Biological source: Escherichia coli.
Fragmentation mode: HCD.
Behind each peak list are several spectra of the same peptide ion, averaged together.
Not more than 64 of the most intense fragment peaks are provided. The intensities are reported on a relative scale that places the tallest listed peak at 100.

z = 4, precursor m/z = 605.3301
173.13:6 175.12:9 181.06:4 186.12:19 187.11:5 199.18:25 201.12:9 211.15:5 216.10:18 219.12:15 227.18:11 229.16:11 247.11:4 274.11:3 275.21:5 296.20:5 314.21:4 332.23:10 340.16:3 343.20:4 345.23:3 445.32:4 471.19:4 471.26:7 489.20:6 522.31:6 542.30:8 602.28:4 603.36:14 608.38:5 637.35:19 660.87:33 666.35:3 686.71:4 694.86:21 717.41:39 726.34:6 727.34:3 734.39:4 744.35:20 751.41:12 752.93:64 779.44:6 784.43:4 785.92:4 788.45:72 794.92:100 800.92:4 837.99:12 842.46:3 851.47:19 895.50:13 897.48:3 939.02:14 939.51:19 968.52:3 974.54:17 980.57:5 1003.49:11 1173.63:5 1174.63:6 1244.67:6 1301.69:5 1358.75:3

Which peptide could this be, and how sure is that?
AAISQASDVAALDNVRVEYLGKK [very strong]

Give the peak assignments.
173.13 (int(IS-CO)) | 186.12 (int(GK)) | 201.12 (int(IS)) | 216.10 (int(SQ)) | 274.11 (int(ASD)) | 275.21 (y_2) | 332.23 (y_3) | 343.20 (b_4) | 445.32 (y_4) | 471.26 (b_5) | 542.30 (b_6) | 603.36 (y_10++) | 608.38 (y_5) | 660.87 (y_11++) | 717.41 (y_12++) | 726.34 (b_8-H2O) | 727.34 (b_8-H2O isotope) | 744.35 (b_8) | 752.93 (y_13++) | 779.44 (y_14-H2O++) | 788.45 (y_14++) | 837.99 (y_15++) | 895.50 (y_16++) | 939.02 (y_17++) | 939.51 (y_17++ isotope) | 974.54 (y_18++)

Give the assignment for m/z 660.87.
Ion y_11++ is the peak at m/z 660.87: the last 11 residues (DNVRVEYLGKK), charge 2+.

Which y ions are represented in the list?
y2, y3, y4, y5, y10, y11, y12, y13, y14, y15, y16, y17 and y18.

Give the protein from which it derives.
Phenylalanine--tRNA ligase alpha subunit (pheS, P08312), residues 13 to 35.